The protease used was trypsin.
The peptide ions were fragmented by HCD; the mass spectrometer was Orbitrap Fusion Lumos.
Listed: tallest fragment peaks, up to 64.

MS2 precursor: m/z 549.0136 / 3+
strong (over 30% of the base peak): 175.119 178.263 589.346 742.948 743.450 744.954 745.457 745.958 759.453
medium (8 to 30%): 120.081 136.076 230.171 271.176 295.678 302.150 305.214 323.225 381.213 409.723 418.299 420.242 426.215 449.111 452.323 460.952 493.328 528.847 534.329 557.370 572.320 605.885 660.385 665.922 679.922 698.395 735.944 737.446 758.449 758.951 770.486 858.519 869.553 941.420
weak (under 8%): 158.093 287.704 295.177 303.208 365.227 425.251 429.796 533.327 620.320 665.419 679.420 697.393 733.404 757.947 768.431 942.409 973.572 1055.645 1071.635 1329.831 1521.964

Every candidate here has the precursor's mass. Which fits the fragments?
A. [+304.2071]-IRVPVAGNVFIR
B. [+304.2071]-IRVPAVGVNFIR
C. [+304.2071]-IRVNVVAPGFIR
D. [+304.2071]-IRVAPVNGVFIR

Choose C, [+304.2071]-IRVNVVAPGFIR.

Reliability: confident, 99%
Marked peaks: 120.081: imm(F); 158.093: y1-NH3+; 175.119: y1+; 271.176: y2-NH3+; 287.704: b2++; 295.177: y5++; 302.150: internal PGF; 305.214: tag ion; 418.299: b1+; 493.328: b6++; 528.847: b7++; 557.370: b2-NH3+; 572.320: y5-NH3+; 589.346: y5+; 605.885: b9++; 660.385: y6+; 679.420: b10++; 759.453: y7+; 770.486: b4-NH3+; 858.519: y8+; 869.553: b5-NH3+; 1071.635: y10+